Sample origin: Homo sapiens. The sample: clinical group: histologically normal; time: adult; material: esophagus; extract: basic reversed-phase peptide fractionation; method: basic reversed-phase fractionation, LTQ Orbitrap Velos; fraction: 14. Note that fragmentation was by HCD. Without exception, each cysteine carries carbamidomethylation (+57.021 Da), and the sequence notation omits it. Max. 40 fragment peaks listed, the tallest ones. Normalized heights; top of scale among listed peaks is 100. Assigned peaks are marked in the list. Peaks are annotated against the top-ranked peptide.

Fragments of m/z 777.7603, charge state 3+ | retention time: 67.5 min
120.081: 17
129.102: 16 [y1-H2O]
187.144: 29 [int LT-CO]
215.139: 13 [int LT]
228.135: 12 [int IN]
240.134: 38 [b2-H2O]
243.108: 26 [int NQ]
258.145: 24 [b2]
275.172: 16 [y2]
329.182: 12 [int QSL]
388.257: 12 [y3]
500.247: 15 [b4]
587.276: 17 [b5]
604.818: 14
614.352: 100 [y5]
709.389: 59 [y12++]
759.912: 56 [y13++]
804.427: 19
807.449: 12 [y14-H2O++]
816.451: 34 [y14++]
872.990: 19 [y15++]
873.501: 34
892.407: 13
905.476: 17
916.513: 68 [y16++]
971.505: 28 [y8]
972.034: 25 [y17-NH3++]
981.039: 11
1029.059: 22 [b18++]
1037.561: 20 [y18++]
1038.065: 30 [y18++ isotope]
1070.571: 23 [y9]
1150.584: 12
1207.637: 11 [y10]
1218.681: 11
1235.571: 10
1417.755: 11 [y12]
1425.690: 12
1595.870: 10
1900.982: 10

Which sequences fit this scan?
(carb)-TINQSLLTPLHVEIDPEIQK
Estimated probability: 99%
Other candidates: none

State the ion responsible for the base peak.
m/z 614.352 is identified as y5, representing the last 5 residues (PEIQK), charge 1+.

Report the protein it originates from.
Keratin, type II cytoskeletal 4 (KRT4, P19013), residues 113 to 132.